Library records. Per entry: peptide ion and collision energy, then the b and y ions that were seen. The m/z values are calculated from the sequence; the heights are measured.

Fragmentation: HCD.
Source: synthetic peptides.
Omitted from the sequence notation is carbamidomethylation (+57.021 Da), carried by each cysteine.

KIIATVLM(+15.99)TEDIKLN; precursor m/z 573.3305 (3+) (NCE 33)
<peaks>
133.061, 457 "y1"
242.186, 243 "b2"
246.145, 200 "y2"
313.715, 14 "b6^2+"
355.270, 214 "b3"
370.257, 100 "b7^2+"
374.240, 500 "y3"
416.724, 29 "y7^2+"
426.307, 86 "b4"
443.775, 43 "b8^2+"
487.324, 243 "y4"
490.242, 100 "y8^2+"
527.355, 243 "b5"
546.784, 43 "y9^2+"
602.351, 500 "y5"
626.424, 999 "b6"
731.393, 314 "y6"
739.508, 556 "b7"
832.441, 471 "y7"
979.477, 71 "y8"
987.591, 29 "b9"
</peaks>

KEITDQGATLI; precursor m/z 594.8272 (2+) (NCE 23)
<peaks>
132.102, 210 "y1"
245.186, 380 "y2"
346.234, 80 "y3"
371.229, 110 "b3"
422.214, 50 "b8^2+"
472.277, 50 "b4"
472.738, 310 "b9^2+"
474.292, 20 "y5"
529.280, 140 "b10^2+"
587.304, 60 "b5"
602.351, 20 "y6"
715.362, 90 "b6"
717.378, 20 "y7"
772.384, 50 "b7"
818.425, 30 "y8"
843.421, 320 "b8"
944.468, 999 "b9"
1057.552, 509 "b10"
</peaks>

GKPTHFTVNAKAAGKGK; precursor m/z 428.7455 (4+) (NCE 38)
<peaks>
147.113, 230 "y1"
186.124, 999 "b2"
204.134, 460 "y2"
230.648, 10 "y5^2+"
257.138, 190 "b7^3+"
266.166, 30 "y6^2+"
283.176, 30 "b3"
290.161, 10 "b8^3+"
332.229, 140 "y3"
365.732, 30 "y8^2+"
389.251, 330 "y4"
422.754, 100 "y9^2+"
443.586, 80 "y13^3+"
460.288, 460 "y5"
472.288, 60 "y10^2+"
477.269, 40 "y14^3+"
491.759, 20 "b9^2+"
521.283, 70 "b5"
522.812, 90 "y11^2+"
531.325, 839 "y6"
596.346, 110 "y12^2+"
659.420, 150 "y7"
664.875, 60 "y13^2+"
668.352, 20 "b6"
715.399, 30 "y14^2+"
730.457, 100 "y8"
769.399, 20 "b7"
844.500, 130 "y9"
943.568, 60 "y10"
1044.616, 50 "y11"
1191.684, 30 "y12"
</peaks>

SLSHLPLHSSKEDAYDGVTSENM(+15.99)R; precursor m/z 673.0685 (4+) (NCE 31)
<peaks>
175.119, 60 "y1"
201.123, 140 "b2"
288.155, 30 "b3"
322.154, 30 "y2"
326.640, 70 "y5^2+"
377.163, 210 "y6^2+"
425.214, 200 "b4"
436.197, 190 "y3"
443.251, 70 "b8^2+"
477.912, 10 "b13^3+"
486.767, 30 "b9^2+"
501.591, 10 "b14^3+"
538.298, 410 "b5"
555.946, 30 "b15^3+"
565.240, 270 "y4"
594.288, 80 "b16^3+"
613.295, 100 "b17^3+"
635.351, 20 "b6"
646.318, 20 "b18^3+"
652.272, 549 "y5"
658.852, 40 "b12^2+"
680.001, 20 "b19^3+"
716.365, 90 "b13^2+"
748.435, 90 "b7"
751.884, 130 "b14^2+"
753.320, 999 "y6"
833.415, 110 "b15^2+"
852.388, 50 "y7"
885.494, 50 "b8"
890.929, 60 "b16^2+"
909.409, 100 "y8"
919.439, 300 "b17^2+"
968.974, 50 "b18^2+"
972.526, 20 "b9"
1019.497, 10 "b19^2+"
1024.436, 70 "y9"
</peaks>

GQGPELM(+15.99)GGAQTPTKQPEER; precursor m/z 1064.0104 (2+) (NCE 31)
<peaks>
175.119, 160 "y1"
186.087, 40 "b2"
243.109, 30 "b3"
304.162, 260 "y2"
433.204, 30 "y3"
469.204, 30 "b5"
530.257, 999 "y4"
582.288, 100 "b6"
658.315, 400 "y5"
699.852, 30 "y13^2+"
729.324, 70 "b7"
773.370, 40 "y14^2+"
786.410, 70 "y6"
829.912, 100 "y15^2+"
887.458, 40 "y7"
914.404, 30 "b10"
942.960, 130 "y17^2+"
971.470, 260 "y18^2+"
984.511, 699 "y8"
1042.462, 50 "b11"
1085.559, 250 "y9"
1143.510, 40 "b12"
1213.617, 160 "y10"
1284.654, 110 "y11"
1341.676, 130 "y12"
1398.697, 420 "y13"
1469.705, 30 "b15"
1545.733, 120 "y14"
1597.764, 90 "b16"
1658.817, 30 "y15"
</peaks>

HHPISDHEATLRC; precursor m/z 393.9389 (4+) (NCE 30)
<peaks>
138.066, 130 "b2^2+"
179.048, 100 "y1"
243.135, 40 "b4^2+"
275.125, 999 "b2"
275.465, 140 "b7^3+"
286.651, 20 "b5^2+"
318.479, 130 "b8^3+"
335.150, 210 "y2"
342.158, 20 "b9^3+"
344.164, 110 "b6^2+"
372.178, 20 "b3"
412.694, 250 "b7^2+"
433.543, 70 "y11^3+"
443.714, 250 "y7^2+"
448.234, 380 "y3"
477.215, 40 "b8^2+"
501.227, 60 "y8^2+"
544.743, 310 "y9^2+"
549.281, 639 "y4"
572.294, 20 "b5"
601.285, 150 "y10^2+"
620.318, 709 "y5"
649.812, 30 "y11^2+"
687.321, 160 "b6"
749.361, 290 "y6"
886.420, 40 "y7"
1088.479, 20 "y9"
</peaks>

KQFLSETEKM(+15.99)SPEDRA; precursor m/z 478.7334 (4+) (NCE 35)
<peaks>
181.095, 13 "y3^2+"
246.156, 415 "y2"
257.161, 156 "b2"
294.143, 532 "y5^2+"
302.676, 52 "b5^2+"
337.659, 26 "y6^2+"
361.183, 661 "y3"
393.849, 26 "y10^3+"
404.229, 908 "b3"
475.224, 389 "y8^2+"
490.226, 649 "y4"
517.313, 545 "b4"
539.745, 130 "y9^2+"
587.278, 999 "y5"
590.269, 519 "y10^2+"
604.345, 208 "b5"
619.808, 26 "b10^2+"
654.790, 117 "y11^2+"
663.324, 78 "b11^2+"
674.310, 532 "y6"
698.306, 182 "y12^2+"
733.388, 117 "b6"
821.346, 285 "y7"
949.441, 65 "y8"
963.478, 52 "b8"
1091.573, 65 "b9"
</peaks>

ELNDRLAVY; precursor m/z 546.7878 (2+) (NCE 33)
<peaks>
182.081, 999 "y1"
243.134, 70 "b2"
281.150, 240 "y2"
371.198, 20 "b6^2+"
406.717, 30 "b7^2+"
456.251, 10 "b8^2+"
621.372, 50 "y5"
628.305, 80 "b5"
736.399, 80 "y6"
741.389, 80 "b6"
812.426, 569 "b7"
850.442, 420 "y7"
911.495, 270 "b8"
963.526, 20 "y8"
</peaks>

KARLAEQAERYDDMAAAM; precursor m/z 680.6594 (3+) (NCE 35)
<peaks>
150.058, 839 "y1"
200.139, 10 "b2"
221.095, 420 "y2"
292.133, 20 "y3"
356.240, 20 "b3"
399.235, 10 "b7^2+"
577.325, 30 "b10^2+"
658.857, 20 "b11^2+"
669.404, 40 "b6"
716.371, 220 "b12^2+"
773.884, 999 "b13^2+"
839.404, 519 "b14^2+"
874.923, 799 "b15^2+"
910.441, 649 "b16^2+"
945.960, 200 "b17^2+"
997.543, 20 "b9"
</peaks>

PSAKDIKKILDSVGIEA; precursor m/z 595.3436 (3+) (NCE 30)
<peaks>
185.092, 70 "b2"
219.098, 150 "y2"
256.129, 60 "b3"
332.182, 10 "y3"
384.224, 50 "b4"
491.308, 10 "b9^2+"
499.251, 90 "b5"
547.850, 30 "b10^2+"
605.364, 60 "b11^2+"
612.335, 50 "b6"
643.390, 10 "y12^2+"
648.880, 50 "b12^2+"
698.414, 170 "b13^2+"
726.925, 999 "b14^2+"
740.430, 40 "b7"
783.467, 649 "b15^2+"
847.988, 200 "b16^2+"
981.609, 20 "b9"
1094.693, 20 "b10"
</peaks>

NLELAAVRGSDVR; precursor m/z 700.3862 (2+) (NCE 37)
<peaks>
175.119, 140 "y1"
228.134, 110 "b2"
274.187, 999 "y2"
357.177, 80 "b3"
470.261, 20 "b4"
522.301, 30 "y10^2+"
533.268, 30 "y5"
541.298, 20 "b5"
612.335, 20 "b6"
867.505, 20 "b8"
1126.585, 559 "b11"
</peaks>

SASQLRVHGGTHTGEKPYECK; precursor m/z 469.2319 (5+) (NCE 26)
<peaks>
147.113, 120 "y1"
159.076, 999 "b2"
246.108, 80 "b3"
307.143, 400 "y2"
348.655, 519 "y5^2+"
371.174, 80 "y9^3+"
411.215, 80 "b12^3+"
412.702, 80 "y6^2+"
416.861, 40 "y10^3+"
436.186, 80 "y3"
469.550, 120 "y12^3+"
488.558, 120 "y13^3+"
497.265, 280 "b10^2+"
505.734, 240 "y8^2+"
534.244, 160 "y14^3+"
549.617, 40 "b16^3+"
556.258, 519 "y9^2+"
567.267, 80 "y15^3+"
599.249, 120 "y4"
619.300, 120 "y16^3+"
624.788, 80 "y10^2+"
656.995, 599 "y17^3+"
696.302, 799 "y5"
699.681, 160 "y18^3+"
703.822, 80 "y12^2+"
728.692, 160 "y19^3+"
732.333, 400 "y13^2+"
824.397, 80 "y6"
1010.461, 80 "y8"
</peaks>

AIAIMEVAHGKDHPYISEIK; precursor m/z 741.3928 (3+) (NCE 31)
<peaks>
147.113, 280 "y1"
185.128, 799 "b2"
256.166, 999 "b3"
260.197, 380 "y2"
369.250, 120 "b4"
425.239, 90 "y7^2+"
476.271, 230 "y4"
493.769, 30 "y8^2+"
589.356, 100 "y5"
615.330, 120 "y10^2+"
629.333, 30 "b6"
643.841, 90 "y11^2+"
687.353, 40 "b13^2+"
712.370, 270 "y12^2+"
747.889, 260 "y13^2+"
797.423, 270 "y14^2+"
817.411, 30 "b15^2+"
849.472, 370 "y7"
861.944, 410 "y15^2+"
917.469, 120 "b17^2+"
927.464, 939 "y16^2+"
981.991, 130 "b18^2+"
984.006, 400 "y17^2+"
986.531, 160 "y8"
1019.525, 829 "y18^2+"
1101.557, 50 "y9"
1286.674, 190 "y11"
</peaks>